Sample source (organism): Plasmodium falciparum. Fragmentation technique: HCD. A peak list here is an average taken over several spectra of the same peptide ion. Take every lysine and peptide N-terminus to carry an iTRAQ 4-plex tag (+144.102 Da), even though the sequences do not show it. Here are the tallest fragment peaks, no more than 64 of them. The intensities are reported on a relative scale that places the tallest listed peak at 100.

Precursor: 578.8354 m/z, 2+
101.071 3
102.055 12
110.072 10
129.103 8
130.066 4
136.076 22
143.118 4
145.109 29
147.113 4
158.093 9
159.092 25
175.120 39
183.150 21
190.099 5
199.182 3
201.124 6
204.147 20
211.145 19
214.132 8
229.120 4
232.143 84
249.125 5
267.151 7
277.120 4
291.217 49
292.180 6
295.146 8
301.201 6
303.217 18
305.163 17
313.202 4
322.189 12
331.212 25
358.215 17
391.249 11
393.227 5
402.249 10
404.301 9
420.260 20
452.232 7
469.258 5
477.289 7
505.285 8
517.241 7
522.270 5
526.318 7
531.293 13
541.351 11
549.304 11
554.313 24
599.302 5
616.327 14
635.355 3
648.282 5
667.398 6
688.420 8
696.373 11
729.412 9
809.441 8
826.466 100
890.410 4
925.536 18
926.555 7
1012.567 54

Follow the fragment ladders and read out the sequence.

For precursor m/z 578.8354 and charge 2+: neutral mass 1155.656 Da.

y series from the C-terminal end, starting value H2O + H+ (19.018):
y1 175.120: +156.102 = R
y2 322.189: +147.069 = F
y3 469.258: +147.069 = F
y4 616.327: +147.069 = F
y5 729.412: +113.085 = L/I
y6 826.466: +97.054 = P
y7 925.536: +99.070 = V
From the end of the y ladder to the whole peptide (MH+): 231.13 = S with the terminal +144.10

Beginning at a proton (1.007), read the b ions from the N-terminus:
b1 232.143: +231.136 = S with the terminal +144.10
b2 331.212: +99.069 = V
b4 541.351: +210.139 = perhaps L/I + P (order unknown)
b5 688.420: +147.069 = F
Gap between the last b ion and the whole peptide (MH+, less water): 450.23 = an unassigned stretch

Peptide: SVPIFFFR | calculated mass: 1155.656 Da. Caveat: nothing in these steps tells L from I.

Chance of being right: 99%
Assigned peaks: cleaved tag = 145.109, y1-NH3 = 158.093, y1 = 175.120, PI-CO internal = 183.150, a1 = 204.147, PI internal = 211.145, b1 = 232.143, FF-CO internal = 267.151, FF internal = 295.146, a2 = 303.217, y2-NH3 = 305.163, b2-H2O = 313.202, y2 = 322.189, b2 = 331.212, PIF internal = 358.215, y3-NH3 = 452.232, y3 = 469.258, PIFF internal = 505.285, b4 = 541.351, y4-NH3 = 599.302, y4 = 616.327, b5 = 688.420, y5 = 729.412, y6-NH3 = 809.441, y6 = 826.466, y7 = 925.536, y7 13C = 926.555